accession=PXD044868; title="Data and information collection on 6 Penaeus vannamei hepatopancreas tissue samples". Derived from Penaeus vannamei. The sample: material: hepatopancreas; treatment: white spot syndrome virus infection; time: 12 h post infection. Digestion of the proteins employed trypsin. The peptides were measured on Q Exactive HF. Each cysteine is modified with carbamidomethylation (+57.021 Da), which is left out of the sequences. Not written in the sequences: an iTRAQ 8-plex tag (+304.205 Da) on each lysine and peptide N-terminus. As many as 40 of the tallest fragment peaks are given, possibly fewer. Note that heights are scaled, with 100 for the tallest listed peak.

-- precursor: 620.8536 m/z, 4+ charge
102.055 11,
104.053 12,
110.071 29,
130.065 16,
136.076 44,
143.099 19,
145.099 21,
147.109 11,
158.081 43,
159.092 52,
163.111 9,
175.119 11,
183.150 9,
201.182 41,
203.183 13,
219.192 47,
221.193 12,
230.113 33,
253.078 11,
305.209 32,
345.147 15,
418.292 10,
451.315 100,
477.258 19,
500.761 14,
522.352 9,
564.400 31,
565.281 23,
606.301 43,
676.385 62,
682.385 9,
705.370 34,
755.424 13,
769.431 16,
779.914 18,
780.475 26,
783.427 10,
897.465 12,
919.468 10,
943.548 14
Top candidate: GDEVVDKWYSEIK (secure)
Modifications: only the fixed ones
Formula: C92[13C]21H178N25[15N]3O33
Calculated monoisotopic mass: 2479.3727 Da
Explained intensity: 51%
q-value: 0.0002
Organism: Penaeus vannamei
Observed mass: 2479.385 Da
What each peak is:
102.055 11 immonium E,
104.053 12 ?,
110.071 29 ?,
130.065 16 ?,
136.076 44 immonium Y,
143.099 19 ?,
145.099 21 ?,
147.109 11 ?,
158.081 43 ?,
159.092 52 immonium W,
163.111 9 ?,
175.119 11 ?,
183.150 9 ?,
201.182 41 ?,
203.183 13 ?,
219.192 47 ?,
221.193 12 ?,
230.113 33 ?,
253.078 11 ?,
305.209 32 whole tag,
345.147 15 ?,
418.292 10 ?,
451.315 100 y(1),
477.258 19 b(2),
500.761 14 ?,
522.352 9 ?,
564.400 31 y(2),
565.281 23 ?,
606.301 43 b(3),
676.385 62 b(7)++,
682.385 9 ?,
705.370 34 b(4),
755.424 13 ?,
769.431 16 b(8)++,
779.914 18 ?,
780.475 26 y(4),
783.427 10 ?,
897.465 12 ?,
919.468 10 b(6),
943.548 14 y(5)